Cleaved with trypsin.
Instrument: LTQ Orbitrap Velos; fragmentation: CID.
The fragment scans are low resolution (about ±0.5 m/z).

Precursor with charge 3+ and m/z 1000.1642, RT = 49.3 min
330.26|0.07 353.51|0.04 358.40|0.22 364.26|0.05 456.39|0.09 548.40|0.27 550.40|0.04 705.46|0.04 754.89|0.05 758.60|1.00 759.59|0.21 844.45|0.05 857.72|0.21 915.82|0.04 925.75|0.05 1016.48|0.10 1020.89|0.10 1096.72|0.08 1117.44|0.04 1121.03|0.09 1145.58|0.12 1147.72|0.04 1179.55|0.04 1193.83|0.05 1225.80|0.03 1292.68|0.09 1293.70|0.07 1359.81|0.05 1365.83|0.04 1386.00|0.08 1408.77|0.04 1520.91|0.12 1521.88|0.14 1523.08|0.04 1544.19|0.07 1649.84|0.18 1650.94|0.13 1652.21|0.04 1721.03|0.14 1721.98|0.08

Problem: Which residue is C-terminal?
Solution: Lysine, written K.

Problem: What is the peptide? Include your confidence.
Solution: [+304.2054]-C[+57.0215]DTYATEFDLEAEEYVPLPK[+304.2054] - 99%

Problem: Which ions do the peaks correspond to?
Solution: 548.40 = y2; 758.60 = y4; 759.59 = y4 13C; 844.45 = b4; 857.72 = y5; 925.75 = b13(2+); 1016.48 = b6; 1020.89 = y6; 1121.03 = b16(2+); 1145.58 = b7; 1292.68 = b8; 1293.70 = b8 13C; 1520.91 = b10; 1521.88 = b10 13C; 1649.84 = b11; 1650.94 = b11 13C; 1721.03 = b12; 1721.98 = b12 13C

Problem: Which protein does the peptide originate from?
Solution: RuvB-like 1 (Ruvbl1, P60123, Rattus norvegicus), residues 206 to 225.

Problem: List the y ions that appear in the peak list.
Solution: y2, y4, y5 and y6.